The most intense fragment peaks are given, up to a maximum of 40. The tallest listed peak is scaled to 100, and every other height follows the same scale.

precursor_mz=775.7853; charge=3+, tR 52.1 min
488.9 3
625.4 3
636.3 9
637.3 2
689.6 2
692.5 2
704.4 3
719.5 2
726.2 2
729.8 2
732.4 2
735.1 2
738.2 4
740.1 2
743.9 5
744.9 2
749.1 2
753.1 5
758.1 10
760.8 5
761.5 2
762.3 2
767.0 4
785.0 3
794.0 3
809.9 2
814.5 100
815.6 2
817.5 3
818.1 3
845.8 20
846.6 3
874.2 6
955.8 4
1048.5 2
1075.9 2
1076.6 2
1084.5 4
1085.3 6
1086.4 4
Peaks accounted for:
488.9: b6(2+)
636.3: b3
637.3: b3 13C
704.4: b10(2+)
760.8: b11(2+)
817.5: b12(2+)
845.8: y14(2+)
874.2: b13(2+)
955.8: b14(2+)
Possible sequences: {"(+229.16)-YQDAIRVFANILLYIQR": "firm"}
Mods: a TMT 6/10/11-plex tag on the N-terminus
Molecular formula: C106[13C]4H174N27[15N]O27
Calculated monoisotopic mass: 2324.3208 Da
Precursor mass error: +5.7 ppm
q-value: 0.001
Protein: Eukaryotic translation initiation factor 3 subunit L (EIF3L, Q9Y262)
Protein's organism: Homo sapiens
Neutral mass: 2324.334 Da
Order not fixed by the main ion series: Y1-D3, A4-R6, V7-N10, I15-R17

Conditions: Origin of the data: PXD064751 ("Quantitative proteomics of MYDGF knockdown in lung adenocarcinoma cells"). Derived from Homo sapiens. Protease: trypsin. These are CID spectra acquired on Orbitrap Fusion Lumos. Expect fragment mass errors of up to 0.5 m/z.